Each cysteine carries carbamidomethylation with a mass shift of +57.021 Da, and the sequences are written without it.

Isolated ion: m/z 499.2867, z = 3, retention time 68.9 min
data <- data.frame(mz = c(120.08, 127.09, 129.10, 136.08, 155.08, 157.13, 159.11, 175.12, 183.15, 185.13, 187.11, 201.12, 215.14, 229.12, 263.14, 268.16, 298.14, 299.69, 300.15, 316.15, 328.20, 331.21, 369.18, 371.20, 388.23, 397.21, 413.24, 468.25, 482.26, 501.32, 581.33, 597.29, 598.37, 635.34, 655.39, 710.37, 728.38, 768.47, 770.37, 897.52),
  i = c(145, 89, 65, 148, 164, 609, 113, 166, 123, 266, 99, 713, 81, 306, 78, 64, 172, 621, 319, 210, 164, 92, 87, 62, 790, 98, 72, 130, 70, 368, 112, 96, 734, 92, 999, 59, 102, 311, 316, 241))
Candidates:
- ALDLSVEIGPLGGVR, confident
PTMs: none
Calculated monoisotopic mass: 1494.8406 Da
Precursor error: -1.6 ppm
Bond coverage: 11 of 14
Species: Psylliodes chrysocephalus
Observed mass: 1494.838 Da
Interpreted peaks: GP-28 internal = 127.09, GP internal = 155.08, a2 = 157.13, SV-28 internal = 159.11, y1 = 175.12, b2 = 185.13, SV internal = 187.11, LS internal = 201.12, LD internal = 229.12, IGP internal = 268.16, DLS-18 internal = 298.14, y6^2 = 299.69, b3 = 300.15, DLS internal = 316.15, y7^2 = 328.20, y3 = 331.21, y4-17 = 371.20, y4 = 388.23, EIGP internal = 397.21, b4 = 413.24, b5-18 = 482.26, y5 = 501.32, b6-18 = 581.33, y6 = 598.37, y7 = 655.39, b7-18 = 710.37, b7 = 728.38, y8 = 768.47, y9 = 897.52

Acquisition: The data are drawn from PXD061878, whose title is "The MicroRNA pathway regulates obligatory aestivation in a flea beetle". Source organism: Psylliodes chrysocephalus. Conditions of this sample: material: whole body, adult females (pool of 4). Digested with trypsin. Which instrument and fragmentation? Q Exactive and HCD.